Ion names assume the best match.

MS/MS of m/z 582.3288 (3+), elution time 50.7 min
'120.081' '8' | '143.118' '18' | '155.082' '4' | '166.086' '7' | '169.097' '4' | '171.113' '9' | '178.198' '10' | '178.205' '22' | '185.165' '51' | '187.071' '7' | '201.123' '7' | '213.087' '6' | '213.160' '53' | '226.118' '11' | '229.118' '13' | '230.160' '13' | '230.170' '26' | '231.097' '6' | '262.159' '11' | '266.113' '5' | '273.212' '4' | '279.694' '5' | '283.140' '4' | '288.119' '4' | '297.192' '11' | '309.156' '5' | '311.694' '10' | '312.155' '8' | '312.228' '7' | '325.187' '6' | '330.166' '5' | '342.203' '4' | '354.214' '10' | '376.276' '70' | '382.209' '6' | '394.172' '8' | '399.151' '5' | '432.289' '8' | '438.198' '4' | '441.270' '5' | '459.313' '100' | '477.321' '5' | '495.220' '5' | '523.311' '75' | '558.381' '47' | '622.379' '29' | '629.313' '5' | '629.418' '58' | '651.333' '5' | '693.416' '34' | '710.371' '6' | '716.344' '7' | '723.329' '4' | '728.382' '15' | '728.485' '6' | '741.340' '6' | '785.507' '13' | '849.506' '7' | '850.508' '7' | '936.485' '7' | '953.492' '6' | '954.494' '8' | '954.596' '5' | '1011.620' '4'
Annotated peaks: 376.276 = y1 | 523.311 = y2 | 262.159 = y2^2+ | 622.379 = y3 | 311.694 = y3^2+ | 693.416 = y4 | 849.506 = y6 | 213.160 = b2 | 312.228 = b3 | 441.270 = b4 | 728.382 = b7 | 953.492 = b10 | 459.313 = y2-64 | 230.160 = y2-64^2+ | 558.381 = y3-64 | 279.694 = y3-64^2+ | 629.418 = y4-64 | 728.485 = y5-64 | 785.507 = y6-64 | 710.371 = b7-18 | 185.165 = a2 | 143.118 = internal VA-28 | 155.082 = internal GP | 169.097 = internal PA | 171.113 = internal VA | 187.071 = internal EG | 201.123 = internal VE-28 | 213.087 = internal ET-18 | 226.118 = internal GPA | 229.118 = internal VE | 231.097 = internal ET | 283.140 = internal GPAG | 288.119 = internal TEG | 312.155 = internal VET-18 | 325.187 = internal PAGV | 330.166 = internal VET | 342.203 = internal LVE | 230.170 = intact tag | 850.508 = y6 iso1
Top hit: VLVETEGPAGVAVM[Oxidation]K[TMT6plex]
ID confidence: 0.99
Modified residues: oxidation on M14 and a TMT 6/10/11-plex tag on K15; Molecular formula: C74[13C]4H134N17[15N]O24S; Calculated mass: 1743.9644 Da; Mass error: +0.1 ppm; Share of listed intensity explained: 82%; Bonds covered: 10 of 14; Observed mass: 1743.965 Da; Residues whose order the peaks leave open: V1-L2, T5-G7, P8-A9

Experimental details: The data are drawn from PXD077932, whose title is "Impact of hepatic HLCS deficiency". The sample is from Mus musculus. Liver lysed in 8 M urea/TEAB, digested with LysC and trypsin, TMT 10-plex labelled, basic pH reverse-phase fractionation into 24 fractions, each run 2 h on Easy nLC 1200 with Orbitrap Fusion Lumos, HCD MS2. Sample details: run type: fraction series; material: liver; genotype: Hlcs floxed; time: 24 h fasted; tmt mix: eGFP-injected control and iCre-injected Hlcs liver knockout; fraction: 17. Proteins were subjected to digestion with trypsin. The fragmentation method was HCD, and the measurements were made on Orbitrap Fusion Lumos.